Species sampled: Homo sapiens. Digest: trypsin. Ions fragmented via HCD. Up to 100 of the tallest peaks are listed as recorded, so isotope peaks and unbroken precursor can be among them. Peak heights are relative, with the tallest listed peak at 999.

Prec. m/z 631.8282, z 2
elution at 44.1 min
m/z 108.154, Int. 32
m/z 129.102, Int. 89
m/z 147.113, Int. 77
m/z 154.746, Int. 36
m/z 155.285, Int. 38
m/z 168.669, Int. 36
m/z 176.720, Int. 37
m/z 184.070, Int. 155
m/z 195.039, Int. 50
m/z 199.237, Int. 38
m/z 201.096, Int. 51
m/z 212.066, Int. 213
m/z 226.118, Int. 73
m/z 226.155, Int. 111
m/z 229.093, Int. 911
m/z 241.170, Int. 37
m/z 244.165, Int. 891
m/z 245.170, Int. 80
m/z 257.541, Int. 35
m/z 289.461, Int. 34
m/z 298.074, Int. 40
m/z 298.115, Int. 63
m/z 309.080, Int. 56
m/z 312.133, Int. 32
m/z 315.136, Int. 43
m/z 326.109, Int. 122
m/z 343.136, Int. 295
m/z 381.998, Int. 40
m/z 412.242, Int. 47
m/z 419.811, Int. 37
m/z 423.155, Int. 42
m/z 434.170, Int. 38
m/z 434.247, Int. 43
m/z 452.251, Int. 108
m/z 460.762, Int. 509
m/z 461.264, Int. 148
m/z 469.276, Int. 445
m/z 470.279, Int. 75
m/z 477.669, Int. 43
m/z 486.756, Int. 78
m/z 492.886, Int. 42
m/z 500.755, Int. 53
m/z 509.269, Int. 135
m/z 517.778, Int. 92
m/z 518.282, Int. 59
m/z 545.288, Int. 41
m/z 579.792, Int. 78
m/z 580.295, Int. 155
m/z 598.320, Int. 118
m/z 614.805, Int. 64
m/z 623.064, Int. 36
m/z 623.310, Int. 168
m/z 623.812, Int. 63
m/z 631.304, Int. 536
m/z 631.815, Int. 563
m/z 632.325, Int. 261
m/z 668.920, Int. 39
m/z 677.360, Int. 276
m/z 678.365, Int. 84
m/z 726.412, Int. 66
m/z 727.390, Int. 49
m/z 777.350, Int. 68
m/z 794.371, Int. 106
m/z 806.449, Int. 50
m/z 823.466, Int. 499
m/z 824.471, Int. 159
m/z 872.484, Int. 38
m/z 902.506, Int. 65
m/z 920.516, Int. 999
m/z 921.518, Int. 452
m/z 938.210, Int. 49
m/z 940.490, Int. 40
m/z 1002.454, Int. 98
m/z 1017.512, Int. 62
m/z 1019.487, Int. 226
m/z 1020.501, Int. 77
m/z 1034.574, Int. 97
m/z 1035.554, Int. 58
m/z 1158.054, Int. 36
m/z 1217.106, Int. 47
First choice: NNNPPKEPQPK
Est. probability: 0.99
Chemical formula: C54H87N17O18
Theoretical neutral mass: 1261.6415 Da
Bond coverage: 8 of 10
Protein match: Rho family-interacting cell polarization regulator 2 (RIPOR2, Q9Y4F9)
Organism: Homo sapiens
Peak annotations:
- y1, 147.11
- y2, 244.17
- y4, 469.28
- y5, 598.32
- y6, 726.41
- y7, 823.47
- y8, 920.52
- y8++, 460.76
- b2, 229.09
- b3, 343.14
- b7, 794.37
- b9, 1019.49
- y1-H2O, 129.10
- y2-H2O, 226.16
- y4-NH3, 452.25
- y8-H2O, 902.51
- y9-NH3++, 509.27
- b2-NH3, 212.07
- b3-NH3, 326.11
- b7-NH3, 777.35
- b9-NH3, 1002.45
- a2, 201.10
- parent-NH3++, 623.31
- int(PQ), 226.12
- int(PPKEPQ), 677.36
- y2 isotope, 245.17
- y8++ isotope, 461.26
- y4 isotope, 470.28
- parent-NH3++ isotope, 623.81
- int(PPKEPQ) isotope, 678.37
- y7 isotope, 824.47
- y8 isotope, 921.52